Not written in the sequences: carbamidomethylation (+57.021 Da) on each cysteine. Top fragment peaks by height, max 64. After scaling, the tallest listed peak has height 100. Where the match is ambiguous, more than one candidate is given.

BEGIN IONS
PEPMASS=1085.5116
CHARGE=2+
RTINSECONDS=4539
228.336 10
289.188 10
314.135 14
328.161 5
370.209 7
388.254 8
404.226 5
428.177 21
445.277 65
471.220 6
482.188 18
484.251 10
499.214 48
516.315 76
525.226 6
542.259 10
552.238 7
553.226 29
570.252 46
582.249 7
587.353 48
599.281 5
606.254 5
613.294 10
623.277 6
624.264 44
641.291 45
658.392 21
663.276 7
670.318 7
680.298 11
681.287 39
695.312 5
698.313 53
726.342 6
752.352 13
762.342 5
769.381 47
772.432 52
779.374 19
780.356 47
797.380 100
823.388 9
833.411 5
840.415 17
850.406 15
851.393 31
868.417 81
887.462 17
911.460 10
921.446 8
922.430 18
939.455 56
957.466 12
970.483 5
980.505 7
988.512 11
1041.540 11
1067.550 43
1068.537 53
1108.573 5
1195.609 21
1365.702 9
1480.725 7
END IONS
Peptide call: QFNNDADGISGAFTQTVQTR 90%
Modified residues: none
Calculated mass: 2169.0087 Da
Mass error: -0.0 ppm
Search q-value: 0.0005
Source protein: Outer-membrane lipoprotein carrier protein (lolA, A0AAX2J104)
Ions assigned: y(11) 1195.609, y(13) 1365.702, y(14) 1480.725, y(8) 980.505, y(10) 1108.573, y(3) 404.226

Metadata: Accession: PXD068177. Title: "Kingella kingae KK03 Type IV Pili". The sample comes from Kingella kingae PYKK081. Experimental condition: strain: KK03; genotype: wild type; material: purified type IV pili; medium: chocolate agar. Cleavage enzyme: trypsin. Mass spectrometer: Orbitrap Exploris 480.